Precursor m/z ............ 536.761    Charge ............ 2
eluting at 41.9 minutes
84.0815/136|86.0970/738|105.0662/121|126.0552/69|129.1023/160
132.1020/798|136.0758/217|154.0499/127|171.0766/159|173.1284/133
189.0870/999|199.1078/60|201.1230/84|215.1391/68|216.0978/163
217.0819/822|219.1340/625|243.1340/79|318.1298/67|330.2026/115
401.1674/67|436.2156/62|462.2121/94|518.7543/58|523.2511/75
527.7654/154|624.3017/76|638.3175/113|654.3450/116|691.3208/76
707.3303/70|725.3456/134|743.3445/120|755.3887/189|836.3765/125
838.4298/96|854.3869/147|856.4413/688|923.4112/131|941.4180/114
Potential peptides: {"SETTKGSYSL": 0.99}
PTMs: none
Molecular formula: C45H73N11O19
Calculated monoisotopic mass: 1071.5084 Da
Backbone bonds with an ion: 6 of 9
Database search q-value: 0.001
Source protein: Tyrosine-protein kinase HCK (HCK, P08631)
Organism: Homo sapiens
Neutral mass: 1071.507 Da
Stretches of unproven order: S1-E2, K5-S7
Peak labels:
m/z 84.0815: imm. K-NH3
m/z 86.0970: imm. L/I
m/z 132.1020: y1
m/z 136.0758: imm. Y
m/z 189.0870: a2
m/z 201.1230: y2-H2O
m/z 217.0819: b2
m/z 219.1340: y2
m/z 318.1298: b3
m/z 401.1674: b4-H2O
m/z 436.2156: int(KGSY)
m/z 462.2121: b9-H2O++
m/z 654.3450: y6
m/z 691.3208: b7
m/z 755.3887: y7
m/z 836.3765: b8-H2O
m/z 838.4298: y8-H2O
m/z 854.3869: b8
m/z 856.4413: y8
m/z 923.4112: b9-H2O
m/z 941.4180: b9

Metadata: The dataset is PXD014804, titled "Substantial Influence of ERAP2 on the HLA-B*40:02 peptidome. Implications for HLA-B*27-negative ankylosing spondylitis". Biological source: Homo sapiens. Conditions of this sample: strain: HMy2.C1R transfected with HLA-B*40:02; material: B lymphoblastoid cells; extract: HLA class I-bound peptides (W6/32 immunoaffinity, acid elution). Protease digestion: not performed. MS/MS on Q Exactive, fragmentation by HCD.